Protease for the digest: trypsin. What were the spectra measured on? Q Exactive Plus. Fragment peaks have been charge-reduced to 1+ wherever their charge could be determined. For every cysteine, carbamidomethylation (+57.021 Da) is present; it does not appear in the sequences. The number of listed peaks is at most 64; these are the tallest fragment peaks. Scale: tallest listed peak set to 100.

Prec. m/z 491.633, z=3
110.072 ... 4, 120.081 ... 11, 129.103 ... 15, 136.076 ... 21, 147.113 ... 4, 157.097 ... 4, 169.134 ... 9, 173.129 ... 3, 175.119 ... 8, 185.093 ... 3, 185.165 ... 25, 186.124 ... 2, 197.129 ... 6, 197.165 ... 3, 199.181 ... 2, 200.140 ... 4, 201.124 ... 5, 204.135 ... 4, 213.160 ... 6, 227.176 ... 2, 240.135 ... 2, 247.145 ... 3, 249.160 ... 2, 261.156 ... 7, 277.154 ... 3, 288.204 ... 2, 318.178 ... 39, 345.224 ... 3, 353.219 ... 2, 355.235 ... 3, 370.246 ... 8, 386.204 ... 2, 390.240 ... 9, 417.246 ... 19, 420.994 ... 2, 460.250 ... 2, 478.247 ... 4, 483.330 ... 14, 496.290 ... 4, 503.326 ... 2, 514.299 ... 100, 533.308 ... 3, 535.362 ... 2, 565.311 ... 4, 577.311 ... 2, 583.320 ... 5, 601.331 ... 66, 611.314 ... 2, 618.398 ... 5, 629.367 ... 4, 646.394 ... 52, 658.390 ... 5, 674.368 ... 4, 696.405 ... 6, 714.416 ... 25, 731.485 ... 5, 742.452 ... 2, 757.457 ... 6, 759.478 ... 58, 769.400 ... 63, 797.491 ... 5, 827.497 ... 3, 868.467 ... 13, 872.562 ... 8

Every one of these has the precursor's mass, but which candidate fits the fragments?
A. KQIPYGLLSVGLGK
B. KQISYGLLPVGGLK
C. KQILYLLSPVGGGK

(C)

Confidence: 99%
Peak assignments: 147.113 (y1) | 204.135 (y2) | 261.156 (y3) | 318.178 (y4) | 417.246 (y5) | 514.299 (y6) | 601.331 (y7) | 714.416 (y8) | 827.497 (y9) | 370.246 (b3) | 483.330 (b4) | 646.394 (b5) | 759.478 (b6) | 872.562 (b7) | 129.103 (y1-H2O) | 186.124 (y2-H2O) | 583.320 (y7-H2O) | 696.405 (y8-H2O) | 240.135 (b2-NH3) | 353.219 (b3-NH3) | 629.367 (b5-NH3) | 742.452 (b6-NH3) | 618.398 (a5) | 731.485 (a6) | 157.097 (VG internal) | 169.134 (PV-CO internal) | 173.129 (LS-CO internal) | 185.093 (SP internal) | 197.129 (PV internal) | 199.181 (IL-CO internal) | 201.124 (LS internal) | 227.176 (IL internal) | 249.160 (LY-CO internal) | 277.154 (LY internal) | 355.235 (QIL internal) | 390.240 (ILY internal) | 503.326 (ILYL internal) | 136.076 (imm. Y)